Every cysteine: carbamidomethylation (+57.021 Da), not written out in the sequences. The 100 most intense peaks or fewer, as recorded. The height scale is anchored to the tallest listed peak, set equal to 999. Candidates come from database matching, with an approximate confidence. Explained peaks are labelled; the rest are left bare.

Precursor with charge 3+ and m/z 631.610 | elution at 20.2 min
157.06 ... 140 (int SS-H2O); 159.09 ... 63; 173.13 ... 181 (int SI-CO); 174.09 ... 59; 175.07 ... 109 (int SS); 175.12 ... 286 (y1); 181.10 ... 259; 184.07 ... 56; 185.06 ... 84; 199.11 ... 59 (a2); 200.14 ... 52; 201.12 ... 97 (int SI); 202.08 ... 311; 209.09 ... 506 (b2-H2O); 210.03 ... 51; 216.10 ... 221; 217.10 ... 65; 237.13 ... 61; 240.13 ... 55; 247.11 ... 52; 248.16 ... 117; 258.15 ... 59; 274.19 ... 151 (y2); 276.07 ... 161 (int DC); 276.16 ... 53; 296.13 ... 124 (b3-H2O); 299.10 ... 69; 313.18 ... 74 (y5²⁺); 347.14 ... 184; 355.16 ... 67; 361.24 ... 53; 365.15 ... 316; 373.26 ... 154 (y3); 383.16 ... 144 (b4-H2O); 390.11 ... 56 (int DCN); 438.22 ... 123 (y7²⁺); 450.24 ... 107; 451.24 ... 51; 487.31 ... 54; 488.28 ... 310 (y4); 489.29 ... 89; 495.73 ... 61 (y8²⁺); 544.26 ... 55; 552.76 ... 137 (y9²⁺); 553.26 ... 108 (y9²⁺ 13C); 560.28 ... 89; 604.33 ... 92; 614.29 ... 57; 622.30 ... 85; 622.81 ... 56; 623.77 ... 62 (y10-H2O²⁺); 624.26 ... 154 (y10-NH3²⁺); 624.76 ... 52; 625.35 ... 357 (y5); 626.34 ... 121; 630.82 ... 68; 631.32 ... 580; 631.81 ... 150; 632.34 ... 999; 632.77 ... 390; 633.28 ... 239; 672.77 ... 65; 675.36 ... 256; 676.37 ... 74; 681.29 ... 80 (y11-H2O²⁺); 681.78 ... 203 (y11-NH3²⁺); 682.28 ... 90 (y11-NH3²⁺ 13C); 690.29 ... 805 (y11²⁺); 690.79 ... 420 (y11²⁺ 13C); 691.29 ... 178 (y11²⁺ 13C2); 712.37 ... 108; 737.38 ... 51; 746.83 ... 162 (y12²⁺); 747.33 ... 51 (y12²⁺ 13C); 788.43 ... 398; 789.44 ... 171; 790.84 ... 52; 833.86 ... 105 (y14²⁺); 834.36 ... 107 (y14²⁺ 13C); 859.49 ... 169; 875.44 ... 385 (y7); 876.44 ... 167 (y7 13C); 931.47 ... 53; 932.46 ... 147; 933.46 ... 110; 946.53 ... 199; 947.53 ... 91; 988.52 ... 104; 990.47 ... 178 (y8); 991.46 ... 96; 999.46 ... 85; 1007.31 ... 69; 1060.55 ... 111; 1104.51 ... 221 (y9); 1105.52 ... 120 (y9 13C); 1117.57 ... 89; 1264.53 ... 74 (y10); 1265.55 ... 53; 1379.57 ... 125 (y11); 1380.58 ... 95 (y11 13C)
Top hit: EPSSIDCNDSYHDVVR
Certainty: 98%
Calculated monoisotopic mass: 1891.8007 Da
Intensity explained: 47%
Residues whose order the peaks leave open: E1-P2, S10-Y11

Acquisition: The enzyme used for digestion was trypsin. The method of fragmentation was HCD.